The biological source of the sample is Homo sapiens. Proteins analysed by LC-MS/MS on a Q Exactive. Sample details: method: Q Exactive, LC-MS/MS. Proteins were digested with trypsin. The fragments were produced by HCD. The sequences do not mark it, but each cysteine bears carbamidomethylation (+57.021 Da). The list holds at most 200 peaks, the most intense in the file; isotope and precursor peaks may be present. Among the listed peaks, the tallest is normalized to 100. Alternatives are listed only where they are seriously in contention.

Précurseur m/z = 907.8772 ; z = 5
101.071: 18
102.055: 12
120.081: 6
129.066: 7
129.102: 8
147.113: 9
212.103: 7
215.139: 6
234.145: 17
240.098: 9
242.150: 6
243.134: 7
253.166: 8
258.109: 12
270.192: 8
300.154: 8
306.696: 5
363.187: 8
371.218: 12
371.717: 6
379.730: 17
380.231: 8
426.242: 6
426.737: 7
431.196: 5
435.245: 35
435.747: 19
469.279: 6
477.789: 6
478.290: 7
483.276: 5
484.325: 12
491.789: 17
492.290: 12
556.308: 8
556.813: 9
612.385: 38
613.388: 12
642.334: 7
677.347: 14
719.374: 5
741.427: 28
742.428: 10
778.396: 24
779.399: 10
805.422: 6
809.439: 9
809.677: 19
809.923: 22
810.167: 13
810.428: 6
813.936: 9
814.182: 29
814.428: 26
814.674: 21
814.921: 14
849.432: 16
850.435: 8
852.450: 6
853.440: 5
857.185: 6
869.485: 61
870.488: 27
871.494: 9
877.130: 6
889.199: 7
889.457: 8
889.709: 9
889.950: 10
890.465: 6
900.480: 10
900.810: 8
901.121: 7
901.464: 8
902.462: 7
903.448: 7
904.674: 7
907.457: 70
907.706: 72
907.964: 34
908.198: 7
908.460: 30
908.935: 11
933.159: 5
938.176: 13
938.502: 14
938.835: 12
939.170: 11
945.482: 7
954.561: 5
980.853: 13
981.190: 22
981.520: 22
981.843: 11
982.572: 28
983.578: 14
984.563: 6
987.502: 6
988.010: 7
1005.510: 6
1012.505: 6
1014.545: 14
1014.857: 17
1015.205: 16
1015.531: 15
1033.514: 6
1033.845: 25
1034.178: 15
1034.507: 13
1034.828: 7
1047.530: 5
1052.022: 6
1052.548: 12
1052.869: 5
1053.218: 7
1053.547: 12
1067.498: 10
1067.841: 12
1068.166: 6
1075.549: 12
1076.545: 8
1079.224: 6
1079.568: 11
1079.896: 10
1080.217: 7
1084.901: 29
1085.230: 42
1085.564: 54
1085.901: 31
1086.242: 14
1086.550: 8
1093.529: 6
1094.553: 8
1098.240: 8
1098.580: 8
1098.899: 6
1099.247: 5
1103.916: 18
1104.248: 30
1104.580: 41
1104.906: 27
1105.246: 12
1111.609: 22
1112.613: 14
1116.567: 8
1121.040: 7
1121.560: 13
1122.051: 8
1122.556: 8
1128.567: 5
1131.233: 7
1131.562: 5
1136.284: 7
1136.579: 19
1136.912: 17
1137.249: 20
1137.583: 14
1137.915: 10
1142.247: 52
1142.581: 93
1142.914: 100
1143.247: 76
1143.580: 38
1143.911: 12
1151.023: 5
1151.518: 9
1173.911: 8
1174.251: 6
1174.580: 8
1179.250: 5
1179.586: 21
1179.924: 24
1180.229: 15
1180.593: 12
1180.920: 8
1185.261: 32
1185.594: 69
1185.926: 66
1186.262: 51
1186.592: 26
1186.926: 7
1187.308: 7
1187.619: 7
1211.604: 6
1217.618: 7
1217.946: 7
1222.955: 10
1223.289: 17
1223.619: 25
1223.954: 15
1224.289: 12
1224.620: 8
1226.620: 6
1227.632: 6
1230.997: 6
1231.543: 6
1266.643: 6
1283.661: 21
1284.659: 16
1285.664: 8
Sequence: IRTLQEQLEN(+0.98)GPNTQLARLQQENSILRDALNQATSQVESK (prob. 98%)
Formula: C189H320N60O69
Mass error: +2.7 ppm
Intensity explained: 57%
Observed mass: 4534.350 Da
Order taken from the database: I1-R2, T3-L4, A17-Q32, S35-V37
Ions assigned: y1 (147.113); y2 (234.145); y3 (363.187); y6 (677.347); y7 (778.396); y8 (849.432); y24 3+ (900.480); y25 3+ (938.176); y26 3+ (980.853); y27 3+ (1014.545); y28 3+ (1052.548); y29 3+ (1084.901); y30 3+ (1103.916); y31 3+ (1142.247); y32 3+ (1185.261); y33 3+ (1222.955); b2 (270.192); b4 (484.325); b5 (612.385); b5 2+ (306.696); b6 (741.427); b6 2+ (371.218); b7 (869.485); b7 2+ (435.245); b8 (982.572); b8 2+ (491.789); b9 (1111.609); b9 2+ (556.308); b11 (1283.661); b11 2+ (642.334); y1-H2O (129.102); y22-H2O 2+ (1227.632); b2-NH3 (253.166); b7-NH3 (852.450); b7-H2O 2+ (426.242); b7-NH3 2+ (426.737); b8-NH3 2+ (483.276); b11-NH3 (1266.643); b15-H2O 2+ (853.440); b17-H2O 2+ (945.482); internal PN (212.103); internal TL (215.139); internal QE-H2O (240.098); internal LQ (242.150); internal LE (243.134); internal QE (258.109); internal DAL (300.154); immonium Q (101.071); immonium E (102.055); b6 2+ isotope (371.717); b7 2+ isotope (435.747); b8 2+ isotope (492.290); b9 2+ isotope (556.813); b5 isotope (613.388); b6 isotope (742.428); y7 isotope (779.399); y8 isotope (850.435); b7 isotope (870.488); b7 2nd isotope (871.494); y24 3+ isotope (900.810); y25 3+ isotope (938.502); y25 3+ 2nd isotope (938.835); y25 3+ 3rd isotope (939.170); y26 3+ isotope (981.190); y26 3+ 2nd isotope (981.520); b8 isotope (983.578); y29 3+ isotope (1085.230); y29 3+ 2nd isotope (1085.564); y29 3+ 3rd isotope (1085.901); y30 3+ isotope (1104.248); y30 3+ 2nd isotope (1104.580); y30 3+ 3rd isotope (1104.906); b9 isotope (1112.613); y31 3+ isotope (1142.581); y31 3+ 2nd isotope (1142.914); y31 3+ 3rd isotope (1143.247); y32 3+ isotope (1185.594); y32 3+ 2nd isotope (1185.926); y32 3+ 3rd isotope (1186.262); y33 3+ isotope (1223.289); y33 3+ 2nd isotope (1223.619); y33 3+ 3rd isotope (1223.954); b11 isotope (1284.659); b11 2nd isotope (1285.664)